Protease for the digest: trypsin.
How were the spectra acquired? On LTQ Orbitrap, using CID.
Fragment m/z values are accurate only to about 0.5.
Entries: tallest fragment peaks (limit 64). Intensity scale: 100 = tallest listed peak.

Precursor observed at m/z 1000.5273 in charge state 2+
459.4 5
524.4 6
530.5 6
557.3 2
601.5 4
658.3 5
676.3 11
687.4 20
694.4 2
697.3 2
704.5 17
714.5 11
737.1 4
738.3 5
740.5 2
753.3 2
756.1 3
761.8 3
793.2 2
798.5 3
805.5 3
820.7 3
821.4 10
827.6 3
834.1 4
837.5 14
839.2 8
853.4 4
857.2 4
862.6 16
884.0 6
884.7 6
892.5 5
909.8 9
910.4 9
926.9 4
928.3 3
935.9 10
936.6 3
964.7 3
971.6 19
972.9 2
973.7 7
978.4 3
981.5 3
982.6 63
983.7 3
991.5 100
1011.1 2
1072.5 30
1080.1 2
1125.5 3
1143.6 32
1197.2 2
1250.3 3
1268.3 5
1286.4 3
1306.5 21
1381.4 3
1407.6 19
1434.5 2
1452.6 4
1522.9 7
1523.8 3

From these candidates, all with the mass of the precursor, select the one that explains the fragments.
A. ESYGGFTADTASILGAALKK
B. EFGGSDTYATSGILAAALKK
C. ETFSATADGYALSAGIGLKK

B.

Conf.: very strong
Fragment matches: 459.4 y4 | 530.5 y5 | 601.5 y6 | 714.5 y7 | 827.6 y8 | 884.7 y9 | 971.6 y10 | 1072.5 y11 | 1143.6 y12 | 1306.5 y13 | 1407.6 y14 | 704.5 y14++ | 1522.9 y15 | 761.8 y15++ | 805.5 y16++ | 862.6 y18++ | 935.9 y19++ | 694.4 b7 | 857.2 b8 | 928.3 b9 | 697.3 y7-NH3 | 676.3 b7-H2O | 839.2 b8-H2O | 910.4 b9-H2O | 1452.6 b15-H2O | 991.5 precursor-H2O++